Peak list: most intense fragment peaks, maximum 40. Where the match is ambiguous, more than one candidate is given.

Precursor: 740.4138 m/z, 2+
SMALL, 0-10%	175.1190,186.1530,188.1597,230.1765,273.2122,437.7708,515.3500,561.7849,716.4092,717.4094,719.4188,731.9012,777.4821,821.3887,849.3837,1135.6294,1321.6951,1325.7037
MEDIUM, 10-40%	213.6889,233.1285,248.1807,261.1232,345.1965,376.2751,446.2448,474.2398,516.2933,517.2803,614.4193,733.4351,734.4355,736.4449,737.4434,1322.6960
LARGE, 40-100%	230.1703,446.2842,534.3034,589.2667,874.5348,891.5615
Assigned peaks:
y1 +K(tmt): 376.2751
y5: 891.5615
y5++: 446.2842
y7 +ED: 1135.6294
b1 +(tmt)-D: 345.1965
b2 +E: 474.2398
b3 +D: 589.2667
b5 +PY: 849.3837
y2-NH3: 515.3500
y3-NH3: 614.4193
y4-NH3: 777.4821
y5-NH3: 874.5348
y5-NH3++: 437.7708
a2: 446.2448
a5: 821.3887
p-NH3++: 731.9012
int. PY-CO: 233.1285
int. PY: 261.1232
int. PYVR: 516.2933
intact tag: 230.1703
Match: (tmt)-DEDPYVRK(tmt)
Posterior probability: 0.99
Other possibilities: none found
Modifications: a TMT 6/10/11-plex tag on the N-terminus and a TMT 6/10/11-plex tag on K8
Matched intensity: 68%
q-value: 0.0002

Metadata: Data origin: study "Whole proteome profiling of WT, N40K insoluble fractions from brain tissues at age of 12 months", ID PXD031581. Sample from Mus musculus. Recorded for this sample: run type: fraction series; material: hippocampus; time: 12 months of age; extract: RIPA-insoluble fraction (8 M urea, 2% SDS); tmt mix: wild type and N40K transgenic; fraction: 25. The peptides result from digestion with trypsin. The measurements used Q Exactive HF as the mass spectrometer and HCD for fragmentation.